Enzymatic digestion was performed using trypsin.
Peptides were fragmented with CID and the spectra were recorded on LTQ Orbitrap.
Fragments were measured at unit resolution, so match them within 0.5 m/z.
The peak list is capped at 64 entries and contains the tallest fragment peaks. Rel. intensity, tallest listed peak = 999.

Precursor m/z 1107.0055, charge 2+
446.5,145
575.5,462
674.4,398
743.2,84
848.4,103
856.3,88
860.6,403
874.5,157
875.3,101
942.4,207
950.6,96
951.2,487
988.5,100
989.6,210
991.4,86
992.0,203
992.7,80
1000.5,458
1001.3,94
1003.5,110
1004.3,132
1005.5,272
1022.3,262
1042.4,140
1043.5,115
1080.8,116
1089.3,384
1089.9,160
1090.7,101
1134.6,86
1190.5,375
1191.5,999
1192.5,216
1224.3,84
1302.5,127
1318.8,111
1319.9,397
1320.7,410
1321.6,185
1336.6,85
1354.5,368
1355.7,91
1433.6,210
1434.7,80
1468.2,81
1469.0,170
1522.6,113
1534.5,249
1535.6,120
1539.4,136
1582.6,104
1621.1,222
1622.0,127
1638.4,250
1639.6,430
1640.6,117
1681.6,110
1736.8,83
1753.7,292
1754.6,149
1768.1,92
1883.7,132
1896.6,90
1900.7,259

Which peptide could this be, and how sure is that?
NVVFNGNNYSDEWVEEAAR, very strong

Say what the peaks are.
m/z 575.5: y5
m/z 674.4: y6
m/z 860.6: y7
m/z 989.6: y8
m/z 1191.5: y10
m/z 1354.5: y11
m/z 1582.6: y13
m/z 1639.6: y14
m/z 1753.7: y15
m/z 1900.7: y16
m/z 951.2: y16²⁺
m/z 1000.5: y17²⁺
m/z 1022.3: b9
m/z 1224.3: b11
m/z 1896.6: b16
m/z 1883.7: y16-NH3
m/z 1004.3: b9-H2O
m/z 1005.5: b9-NH3
m/z 1522.6: b13-NH3
m/z 1336.6: b12-NH3 or y11-H2O
m/z 1192.5: y10 isotope
m/z 1640.6: y14 isotope
m/z 1754.6: y15 isotope

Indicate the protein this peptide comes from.
Glutamine synthetase type III (FXB42_03820, A0A5D0WUB8, Acetobacterium wieringae), residues 504 to 522 (not unique: other genes encoding it, 2).

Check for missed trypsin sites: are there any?
Zero missed sites.

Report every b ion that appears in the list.
b9, b11 and b16.

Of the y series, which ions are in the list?
y5, y6, y7, y8, y10, y11, y13, y14, y15, y16 and y17.